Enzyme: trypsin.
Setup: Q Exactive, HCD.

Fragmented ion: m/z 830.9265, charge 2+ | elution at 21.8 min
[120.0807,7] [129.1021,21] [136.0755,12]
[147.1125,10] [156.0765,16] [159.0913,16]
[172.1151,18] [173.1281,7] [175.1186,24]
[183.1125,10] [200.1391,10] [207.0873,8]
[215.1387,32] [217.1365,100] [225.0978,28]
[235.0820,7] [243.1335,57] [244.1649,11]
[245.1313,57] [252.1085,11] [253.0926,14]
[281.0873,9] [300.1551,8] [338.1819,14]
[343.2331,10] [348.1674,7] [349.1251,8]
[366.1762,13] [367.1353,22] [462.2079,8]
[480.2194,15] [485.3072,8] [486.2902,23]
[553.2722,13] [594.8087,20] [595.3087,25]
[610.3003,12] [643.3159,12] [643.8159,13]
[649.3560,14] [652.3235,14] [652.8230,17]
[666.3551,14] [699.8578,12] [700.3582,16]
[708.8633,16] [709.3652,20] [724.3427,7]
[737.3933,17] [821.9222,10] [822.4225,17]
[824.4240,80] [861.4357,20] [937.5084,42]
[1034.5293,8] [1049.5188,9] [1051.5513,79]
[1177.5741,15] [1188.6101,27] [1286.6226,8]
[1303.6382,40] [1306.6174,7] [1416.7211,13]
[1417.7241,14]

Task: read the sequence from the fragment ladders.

For the precursor at m/z 830.9265 in charge state 2+, the neutral mass is 1659.838 Da.

y ladder, read from the C-terminal end, beginning with water plus a proton (19.018):
y1 175.1186: +156.1008 = R
y2 338.1819: +163.0633 = Y
y4 553.2722: +215.0903 = a gap (could be N + T, or Q + S, in either order)
y5 666.3551: +113.0829 = L/I
y6 737.3933: +71.0382 = A
y7 824.4240: +87.0307 = S
y8 937.5084: +113.0844 = L/I
y9 1051.5513: +114.0429 = N
y10 1188.6101: +137.0588 = H
y11 1303.6382: +115.0281 = perhaps D
y12 1416.7211: +113.0829 = L/I
Final y -> MH+: 244.12 = a gap (could be F + P, or L/I + M, in either order)

b ions: N-terminus first, starting mass one proton (1.007):
b2 245.1313: +244.1240 = a gap (could be F + P, or L/I + M, in either order)
b? 610.3003: +365.1690 = a gap, left open
b? 724.3427: +114.0424 = N

Sequence with mass gaps: {244.1240}L{115.0281}HNLSAL{215.0903}YR. L is written for L/I.

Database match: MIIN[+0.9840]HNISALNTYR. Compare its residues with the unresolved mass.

244.1240 = MI (calculated 244.125)
115.0281 = N[+0.9840] (calculated 115.027)
215.0903 = NT (calculated 215.091)
The peptide's calculated mass is 1659.840 Da.

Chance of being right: 99%
Ions assigned:
175.1186	y1+
338.1819	y2+
553.2722	y4+
666.3551	y5+
737.3933	y6+
824.4240	y7+
937.5084	y8+
1051.5513	y9+
1188.6101	y10+
594.8087	y10++
1303.6382	y11+
652.3235	y11++
1416.7211	y12+
708.8633	y12++
245.1313	b2+
610.3003	b5+
724.3427	b6+
1034.5293	y9-NH3+
643.3159	y11-H2O++
699.8578	y12-H2O++
217.1365	a2+
821.9222	precursor-H2O++
225.0978	internal-N[+0.9840]H-CO
252.1085	internal-HN
253.0926	internal-N[+0.9840]H
366.1762	internal-IN[+0.9840]H
367.1353	internal-N[+0.9840]HN
480.2194	internal-IN[+0.9840]HN
136.0755	immonium Y
595.3087	y10++ M+1
643.8159	y11-H2O++ M+1
652.8230	y11++ M+1
700.3582	y12-H2O++ M+1
709.3652	y12++ M+1
822.4225	precursor-H2O++ M+1
1417.7241	y12+ M+1